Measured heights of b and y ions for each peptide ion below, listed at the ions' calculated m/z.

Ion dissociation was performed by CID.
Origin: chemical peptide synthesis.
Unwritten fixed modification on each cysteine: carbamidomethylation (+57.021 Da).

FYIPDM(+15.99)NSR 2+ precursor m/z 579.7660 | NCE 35
```text
  735.309 = 100 = y6
  311.139 = 42 = b2
  424.223 = 37 = b3
  424.700 = 37 = y7++
  848.393 = 15 = y7
  368.158 = 7 = y6++
  523.229 = 2 = y4
  506.232 = 2 = y8++
  636.303 = 1 = b5
  638.256 = 1 = y5
  521.276 = 1 = b4
  1011.456 = 1 = y8
  376.194 = 1 = y3
  783.338 = 1 = b6
  897.381 = 1 = b7
  262.118 = 1 = y4++
  262.151 = 1 = y2
  984.413 = 1 = b8
  319.632 = 1 = y5++
  175.119 = 1 = y1
```

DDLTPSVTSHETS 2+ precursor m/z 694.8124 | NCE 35
```text
  944.432 = 100 = y9
  445.193 = 42 = b4
  642.291 = 30 = b12++
  661.279 = 14 = y6
  1045.480 = 14 = y10
  637.299 = 10 = y12++
  344.145 = 9 = b3
  579.786 = 6 = y11++
  472.720 = 6 = y9++
  473.199 = 6 = y4
  728.346 = 5 = b7
  523.243 = 4 = y10++
  560.231 = 4 = y5
  629.278 = 2 = b6
  760.347 = 2 = y7
  1182.527 = 2 = b11
  847.379 = 2 = y8
  829.394 = 2 = b8
  542.246 = 1 = b5
  916.426 = 1 = b9
  231.061 = 1 = b2
  591.767 = 1 = b11++
  1053.485 = 1 = b10
  527.246 = 1 = b10++
  1283.575 = 1 = b12
  336.140 = 1 = y3
  1158.564 = 1 = y11
  424.193 = 1 = y8++
  207.098 = 1 = y2
  331.143 = 1 = y6++
  1273.591 = 1 = y12
```

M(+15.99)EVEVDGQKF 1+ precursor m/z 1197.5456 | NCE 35
```text
  479.261 = 100 = y4
  921.468 = 72 = y8
  904.372 = 58 = b8
  594.288 = 57 = y5
  822.399 = 52 = y7
  719.292 = 47 = b6
  1032.467 = 39 = b9
  693.357 = 39 = y6
  505.196 = 26 = b4
  604.265 = 21 = b5
  376.154 = 15 = b3
  1050.510 = 10 = y9
  776.313 = 7 = b7
  422.240 = 1 = y3
```

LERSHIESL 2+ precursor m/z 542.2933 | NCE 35
```text
  433.230 = 100 = b7++
  476.746 = 70 = b8++
  736.410 = 39 = b6
  485.751 = 23 = y8++
  623.326 = 21 = b5
  368.709 = 14 = b6++
  865.453 = 14 = b7
  219.134 = 7 = y2
  312.167 = 6 = b5++
  243.134 = 5 = b2
  348.177 = 4 = y3
  461.261 = 4 = y4
  399.235 = 4 = b3
  421.230 = 4 = y7++
  841.453 = 3 = y7
  685.352 = 3 = y6
  598.320 = 1 = y5
  970.495 = 1 = y8
  952.485 = 1 = b8
  343.179 = 1 = y6++
```

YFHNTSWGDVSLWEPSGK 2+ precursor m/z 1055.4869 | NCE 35
```text
  900.421 = 100 = y16++
  1722.755 = 59 = b14
  1174.574 = 47 = y11
  388.219 = 37 = y4
  903.457 = 35 = y8
  1447.685 = 34 = y13
  1002.525 = 32 = y9
  1360.653 = 29 = y12
  1593.712 = 29 = b13
  1207.517 = 24 = b10
  1548.733 = 24 = y14
  1662.776 = 22 = y15
  1108.448 = 22 = b9
  703.341 = 21 = y6
  936.400 = 17 = b7
  1407.633 = 16 = b12
  517.262 = 14 = y5
  816.425 = 13 = y7
  448.198 = 10 = b3
  750.321 = 9 = b6
  663.289 = 9 = b5
  1117.552 = 9 = y10
  562.241 = 8 = b4
  1294.549 = 7 = b11
  993.421 = 5 = b8
  704.320 = 5 = b12++
  973.955 = 5 = y17++
  982.434 = 2 = b17++
  910.407 = 1 = b15++
  953.923 = 1 = b16++
  1799.835 = 1 = y16
  1906.839 = 1 = b16
  680.830 = 1 = y12++
  1819.807 = 1 = b15
  1963.861 = 1 = b17
  724.346 = 1 = y13++
  831.892 = 1 = y15++
  1946.903 = 1 = y17
  554.728 = 1 = b9++
  604.262 = 1 = b10++
```

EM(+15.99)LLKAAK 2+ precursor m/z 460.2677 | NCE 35
```text
  643.450 = 100 = y6
  417.282 = 84 = y4
  289.187 = 69 = y3
  395.746 = 64 = y7++
  773.423 = 55 = b7
  530.366 = 52 = y5
  147.113 = 39 = y1
  390.169 = 28 = b3
  218.150 = 27 = y2
  277.085 = 25 = b2
  322.229 = 20 = y6++
  387.215 = 19 = b7++
  631.348 = 19 = b5
  503.253 = 17 = b4
  702.385 = 15 = b6
  316.178 = 3 = b5++
  209.145 = 3 = y4++
  790.486 = 3 = y7
  265.687 = 1 = y5++
```

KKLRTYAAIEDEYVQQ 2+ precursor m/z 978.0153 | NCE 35
```text
  904.981 = 100 = b15++
  840.951 = 31 = b14++
  913.968 = 14 = y15++
  791.417 = 9 = b13++
  932.568 = 7 = b8
  861.531 = 7 = b7
  849.920 = 5 = y14++
  790.493 = 4 = b6
  709.886 = 3 = b12++
  537.267 = 3 = y4
  666.309 = 3 = y5
  910.379 = 3 = y7
  374.203 = 2 = y3
  645.364 = 2 = b11++
  526.382 = 1 = b4
  781.336 = 1 = y6
  793.378 = 1 = y13++
  627.430 = 1 = b5
  370.281 = 1 = b3
  275.135 = 1 = y2
  523.329 = 1 = b9++
  587.851 = 1 = b10++
```

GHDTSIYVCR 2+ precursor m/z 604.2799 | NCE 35
```text
  1013.472 = 100 = y8
  898.445 = 56 = y7
  597.281 = 55 = y4
  797.397 = 42 = y6
  710.365 = 31 = y5
  195.088 = 31 = b2
  310.115 = 19 = b3
  434.218 = 18 = y3
  611.278 = 15 = b6
  335.150 = 14 = y2
  498.194 = 13 = b5
  411.162 = 13 = b4
  774.342 = 12 = b7
  575.769 = 11 = y9++
  873.410 = 11 = b8
  1033.441 = 4 = b9
  175.119 = 1 = y1
  517.224 = 1 = b9++
  249.601 = 1 = b5++
  399.202 = 1 = y6++
  387.674 = 1 = b7++
  437.209 = 1 = b8++
  507.240 = 1 = y8++
  306.143 = 1 = b6++
```

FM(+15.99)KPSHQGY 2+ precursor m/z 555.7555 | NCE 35
```text
  688.305 = 100 = y6
  816.400 = 65 = y7
  436.708 = 44 = b7++
  295.111 = 34 = b2
  465.219 = 30 = b8++
  744.350 = 29 = b6
  482.221 = 18 = y8++
  408.704 = 12 = y7++
  423.206 = 10 = b3
  367.161 = 10 = y3
  504.220 = 6 = y4
  591.252 = 5 = y5
  182.081 = 5 = y1
  296.130 = 3 = y5++
  872.408 = 3 = b7
  239.103 = 2 = y2
  607.291 = 2 = b5
  304.149 = 2 = b5++
  963.435 = 1 = y8
  372.679 = 1 = b6++
  929.430 = 1 = b8
  520.259 = 1 = b4
  344.656 = 1 = y6++
  260.633 = 1 = b4++
```

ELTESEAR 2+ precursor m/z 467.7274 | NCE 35
```text
  462.231 = 100 = y4
  346.664 = 66 = y6++
  246.156 = 46 = y2
  692.321 = 39 = y6
  591.273 = 37 = y5
  375.199 = 31 = y3
  175.119 = 10 = y1
  243.134 = 8 = b2
  403.206 = 4 = y7++
  344.182 = 4 = b3
  805.405 = 2 = y7
  760.336 = 2 = b7
  296.140 = 1 = y5++
  689.299 = 1 = b6
  560.256 = 1 = b5
```

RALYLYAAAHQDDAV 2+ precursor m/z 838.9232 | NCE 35
```text
  780.384 = 100 = b14++
  780.440 = 100 = b6
  744.865 = 91 = b13++
  993.552 = 34 = b9
  687.352 = 32 = b12++
  922.515 = 22 = b8
  1130.611 = 22 = b10
  684.295 = 17 = y6
  629.838 = 15 = b11++
  851.477 = 11 = b7
  755.332 = 10 = y7
  617.377 = 9 = b5
  565.809 = 9 = b10++
  897.406 = 8 = y9
  1060.469 = 6 = y10
  547.236 = 5 = y5
  826.369 = 4 = y8
  504.293 = 3 = b4
  497.279 = 2 = b9++
  341.230 = 2 = b3
  1173.553 = 2 = y11
  725.354 = 1 = y13++
  426.242 = 1 = b7++
  1336.617 = 1 = y12
  461.761 = 1 = b8++
  1258.669 = 1 = b11
  1520.738 = 1 = y14
  1373.696 = 1 = b12
  1449.701 = 1 = y13
  378.170 = 1 = y7++
```

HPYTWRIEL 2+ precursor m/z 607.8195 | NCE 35
```text
  539.290 = 100 = y8++
  542.272 = 64 = b8++
  980.520 = 57 = y7
  235.119 = 40 = b2
  530.330 = 26 = y4
  1077.573 = 23 = y8
  817.457 = 20 = y6
  716.409 = 4 = y5
  261.145 = 3 = y2
  499.230 = 3 = b4
  954.494 = 1 = b7
  398.182 = 1 = b3
  1083.537 = 1 = b8
  841.410 = 1 = b6
  409.232 = 1 = y6++
  685.309 = 1 = b5
  374.229 = 1 = y3
  250.119 = 1 = b4++
  343.158 = 1 = b5++
```

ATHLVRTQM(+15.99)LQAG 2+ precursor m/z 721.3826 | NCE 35
```text
  648.348 = 100 = b11++
  683.867 = 95 = b12++
  635.340 = 16 = y11++
  584.319 = 12 = b10++
  1167.630 = 11 = b10
  920.462 = 10 = y8
  1054.546 = 7 = b9
  1019.530 = 7 = y9
  907.511 = 7 = b8
  522.303 = 7 = b5
  678.405 = 6 = b6
  423.235 = 5 = b4
  527.777 = 5 = b9++
  1132.614 = 4 = y10
  310.151 = 3 = b3
  535.254 = 3 = y5
  685.864 = 3 = y12++
  779.452 = 2 = b7
  764.361 = 2 = y7
  663.313 = 1 = y6
  388.219 = 1 = y4
  275.135 = 1 = y3
  454.259 = 1 = b8++
  390.230 = 1 = b7++
  510.269 = 1 = y9++
  1295.689 = 1 = b11
  566.811 = 1 = y10++
  1269.673 = 1 = y11
```